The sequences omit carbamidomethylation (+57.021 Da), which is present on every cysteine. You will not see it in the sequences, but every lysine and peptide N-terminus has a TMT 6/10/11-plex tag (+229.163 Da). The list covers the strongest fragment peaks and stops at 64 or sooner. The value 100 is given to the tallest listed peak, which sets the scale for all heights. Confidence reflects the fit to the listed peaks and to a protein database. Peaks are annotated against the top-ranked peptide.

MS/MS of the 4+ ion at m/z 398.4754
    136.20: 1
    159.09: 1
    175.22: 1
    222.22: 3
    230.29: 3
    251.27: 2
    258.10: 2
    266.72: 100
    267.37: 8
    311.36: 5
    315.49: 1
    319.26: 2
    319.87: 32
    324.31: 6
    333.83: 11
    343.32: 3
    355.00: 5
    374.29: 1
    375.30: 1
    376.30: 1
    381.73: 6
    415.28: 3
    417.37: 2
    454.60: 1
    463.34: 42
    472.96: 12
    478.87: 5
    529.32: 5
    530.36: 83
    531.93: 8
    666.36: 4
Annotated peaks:
266.72: y2++
530.36: b6++
463.34: y5++
472.96: b5++
333.83: b3++
531.93: y6++
381.73: y4++
324.31: y3++
529.32: b2
355.00: y6+++
666.36: b3
415.28: b4++
343.32: b1
Match: LWHYDDKR
Estimated confidence: 99%
Theoretical neutral mass: 1589.8720 Da | Error: +0.3 ppm | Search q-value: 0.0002 | Taxon: Paratrimastix pyriformis | Neutral mass: 1589.872 Da

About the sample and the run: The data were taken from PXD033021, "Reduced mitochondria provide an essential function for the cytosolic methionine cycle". Biological source: Paratrimastix pyriformis. Sample details: material: cells; tmt channels: differential centrifugation subcellular fractions (LOPIT). The proteins were cleaved with trypsin. The peptide ions were fragmented by CID; the mass spectrometer was Orbitrap Fusion. MS2 resolution: low (0.5 m/z tolerance).